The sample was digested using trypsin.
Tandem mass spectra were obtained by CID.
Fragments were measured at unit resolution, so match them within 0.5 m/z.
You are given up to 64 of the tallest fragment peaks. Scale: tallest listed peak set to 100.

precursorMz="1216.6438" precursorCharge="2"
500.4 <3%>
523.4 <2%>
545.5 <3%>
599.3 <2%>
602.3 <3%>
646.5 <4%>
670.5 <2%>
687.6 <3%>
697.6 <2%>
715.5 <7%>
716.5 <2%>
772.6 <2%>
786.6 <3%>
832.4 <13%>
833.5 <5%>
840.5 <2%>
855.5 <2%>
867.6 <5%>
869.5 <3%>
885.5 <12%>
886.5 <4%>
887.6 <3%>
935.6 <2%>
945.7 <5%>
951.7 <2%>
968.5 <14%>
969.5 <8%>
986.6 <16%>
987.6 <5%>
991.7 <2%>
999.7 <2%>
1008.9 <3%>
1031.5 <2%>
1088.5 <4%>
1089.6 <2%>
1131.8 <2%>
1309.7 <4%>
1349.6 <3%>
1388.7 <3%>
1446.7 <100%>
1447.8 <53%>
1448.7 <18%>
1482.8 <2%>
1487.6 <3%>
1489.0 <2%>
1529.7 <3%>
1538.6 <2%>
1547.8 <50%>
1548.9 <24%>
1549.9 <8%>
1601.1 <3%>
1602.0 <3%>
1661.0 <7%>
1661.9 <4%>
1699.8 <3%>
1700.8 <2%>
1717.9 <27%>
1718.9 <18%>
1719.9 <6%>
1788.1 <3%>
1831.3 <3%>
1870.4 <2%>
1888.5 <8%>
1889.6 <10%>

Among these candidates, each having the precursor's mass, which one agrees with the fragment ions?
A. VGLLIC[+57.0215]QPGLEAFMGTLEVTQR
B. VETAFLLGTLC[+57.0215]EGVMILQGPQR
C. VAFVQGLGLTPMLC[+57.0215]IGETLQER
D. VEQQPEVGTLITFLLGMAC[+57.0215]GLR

(C)

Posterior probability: 99%
Assignments: 646.5 -> y5; 832.4 -> y7 +GE; 945.7 -> y8 +I; 1349.6 -> y11 +MLC[+57.0215]; 1446.7 -> y12 +P; 1547.8 -> y13 +T; 1661.0 -> y14 +L; 1717.9 -> y15 +G; 602.3 -> b6; 715.5 -> b7 +L; 772.6 -> b8 +G; 885.5 -> b9 +L; 986.6 -> b10 +T; 1601.1 -> b15; 1088.5 -> y9-NH3; 1529.7 -> y13-H2O; 697.6 -> b7-H2O; 867.6 -> b9-H2O; 968.5 -> b10-H2O; 1309.7 -> b13-H2O; 716.5 -> b7 M+1; 833.5 -> y7 M+1; 886.5 -> b9 M+1; 969.5 -> b10-H2O M+1; 987.6 -> b10 M+1; 1089.6 -> y9-NH3 M+1; 1447.8 -> y12 M+1; 1548.9 -> y13 M+1; 1602.0 -> b15 M+1; 1661.9 -> y14 M+1; 1718.9 -> y15 M+1